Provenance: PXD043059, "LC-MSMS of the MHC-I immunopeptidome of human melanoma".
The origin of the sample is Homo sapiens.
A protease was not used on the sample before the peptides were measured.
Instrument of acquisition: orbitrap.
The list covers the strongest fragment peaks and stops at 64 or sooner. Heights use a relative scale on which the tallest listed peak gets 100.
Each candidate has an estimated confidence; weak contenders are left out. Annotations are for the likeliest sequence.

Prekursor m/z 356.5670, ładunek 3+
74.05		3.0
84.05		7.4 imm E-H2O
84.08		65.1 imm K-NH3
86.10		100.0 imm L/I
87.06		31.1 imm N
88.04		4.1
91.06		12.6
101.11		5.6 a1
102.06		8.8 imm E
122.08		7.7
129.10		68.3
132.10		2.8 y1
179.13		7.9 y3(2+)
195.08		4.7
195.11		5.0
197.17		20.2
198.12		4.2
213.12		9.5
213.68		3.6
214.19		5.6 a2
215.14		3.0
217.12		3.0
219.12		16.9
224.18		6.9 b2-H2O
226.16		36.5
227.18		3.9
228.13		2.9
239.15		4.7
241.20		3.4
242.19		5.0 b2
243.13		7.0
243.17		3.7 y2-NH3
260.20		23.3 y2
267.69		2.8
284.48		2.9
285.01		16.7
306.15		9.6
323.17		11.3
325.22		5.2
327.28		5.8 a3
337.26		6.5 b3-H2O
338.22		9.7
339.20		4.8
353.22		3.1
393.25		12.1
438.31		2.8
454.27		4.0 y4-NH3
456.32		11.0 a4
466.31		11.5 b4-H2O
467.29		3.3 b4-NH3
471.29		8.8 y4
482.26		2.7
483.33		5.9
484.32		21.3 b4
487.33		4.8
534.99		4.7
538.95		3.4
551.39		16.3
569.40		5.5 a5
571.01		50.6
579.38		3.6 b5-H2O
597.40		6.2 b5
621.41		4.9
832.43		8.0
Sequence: KILEINPKL (near certain)
Modified residues: none
Monoisotopic mass: 1066.6750 Da
Error: +3.9 ppm
Protein match: Tetratricopeptide repeat protein 12 (TTC12, Q9H892)
Protein's organism: Homo sapiens
Neutral mass: 1066.679 Da